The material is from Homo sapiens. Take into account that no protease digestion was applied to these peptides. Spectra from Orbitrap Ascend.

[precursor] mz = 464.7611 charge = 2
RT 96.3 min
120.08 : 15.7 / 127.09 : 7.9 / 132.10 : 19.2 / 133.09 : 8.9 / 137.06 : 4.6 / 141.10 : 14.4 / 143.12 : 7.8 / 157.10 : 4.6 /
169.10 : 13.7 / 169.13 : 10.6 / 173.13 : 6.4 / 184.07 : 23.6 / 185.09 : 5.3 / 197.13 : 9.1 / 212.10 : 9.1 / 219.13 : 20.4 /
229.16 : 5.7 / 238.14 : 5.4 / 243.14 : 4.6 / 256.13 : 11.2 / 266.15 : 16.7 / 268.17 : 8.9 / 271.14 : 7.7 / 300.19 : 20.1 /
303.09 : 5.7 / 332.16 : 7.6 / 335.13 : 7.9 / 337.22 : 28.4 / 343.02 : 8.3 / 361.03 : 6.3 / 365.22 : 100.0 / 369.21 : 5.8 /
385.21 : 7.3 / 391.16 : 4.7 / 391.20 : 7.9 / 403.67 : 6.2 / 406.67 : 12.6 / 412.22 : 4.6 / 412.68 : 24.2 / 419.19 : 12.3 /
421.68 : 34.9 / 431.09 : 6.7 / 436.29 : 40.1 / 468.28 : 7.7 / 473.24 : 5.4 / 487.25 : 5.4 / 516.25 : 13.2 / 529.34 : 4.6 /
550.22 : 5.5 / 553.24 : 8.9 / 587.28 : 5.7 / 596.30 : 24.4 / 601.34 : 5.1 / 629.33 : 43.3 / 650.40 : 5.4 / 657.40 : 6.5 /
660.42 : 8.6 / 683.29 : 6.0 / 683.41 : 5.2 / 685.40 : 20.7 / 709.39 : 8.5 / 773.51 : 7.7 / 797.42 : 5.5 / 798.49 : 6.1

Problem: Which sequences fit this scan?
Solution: SPAYPIPAL (0.98)

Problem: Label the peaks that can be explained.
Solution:
m/z 629.33: b6
m/z 300.19: y3
m/z 132.10: y1
m/z 516.25: b5
m/z 419.19: b4
m/z 256.13: b3
m/z 391.20: a4
m/z 797.42: b8
m/z 185.09: b2
m/z 601.34: a6
m/z 157.10: a2